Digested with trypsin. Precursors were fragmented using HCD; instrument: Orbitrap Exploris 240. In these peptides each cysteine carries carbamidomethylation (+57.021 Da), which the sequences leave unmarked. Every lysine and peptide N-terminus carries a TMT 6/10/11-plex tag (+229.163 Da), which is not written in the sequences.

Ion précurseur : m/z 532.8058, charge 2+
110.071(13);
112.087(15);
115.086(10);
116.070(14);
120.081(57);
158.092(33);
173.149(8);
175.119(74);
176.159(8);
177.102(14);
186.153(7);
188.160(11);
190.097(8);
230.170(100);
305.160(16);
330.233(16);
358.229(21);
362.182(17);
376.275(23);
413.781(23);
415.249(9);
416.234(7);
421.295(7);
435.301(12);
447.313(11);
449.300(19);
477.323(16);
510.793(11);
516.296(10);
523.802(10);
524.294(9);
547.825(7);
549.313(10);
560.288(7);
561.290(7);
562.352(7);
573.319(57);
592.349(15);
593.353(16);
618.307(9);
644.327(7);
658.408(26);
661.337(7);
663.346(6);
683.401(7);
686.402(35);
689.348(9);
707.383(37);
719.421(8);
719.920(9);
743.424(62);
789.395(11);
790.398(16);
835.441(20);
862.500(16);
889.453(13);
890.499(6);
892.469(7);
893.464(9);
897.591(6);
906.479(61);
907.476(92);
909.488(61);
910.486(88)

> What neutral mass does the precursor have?
1063.597 Da, found by subtracting 1.00728 from the m/z and multiplying the difference by 2.

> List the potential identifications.
#1 QGTGLGFR (0.99)

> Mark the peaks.
112.087 R-NH3 immonium, 120.081 F immonium, 158.092 y1-NH3, 175.119 y1, 230.170 tag ion, 305.160 y2-NH3, 330.233 a1, 358.229 b1, 362.182 y3-NH3, 415.249 b2, 516.296 b3, 523.802 precursor-H2O^2, 524.294 precursor-NH3^2, 549.313 y5, 573.319 b4, 658.408 a5, 686.402 b5, 707.383 y7, 743.424 b6, 862.500 a7, 890.499 b7

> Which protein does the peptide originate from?
Alpha-2-HS-glycoprotein (Ahsg, P29699), residues 21 to 28.

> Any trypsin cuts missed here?
None were missed.

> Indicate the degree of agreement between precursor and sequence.
Computed m/z 532.8061, giving -0.6 ppm error.

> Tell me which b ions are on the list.
b1, b2, b3, b4, b5, b6 and b7.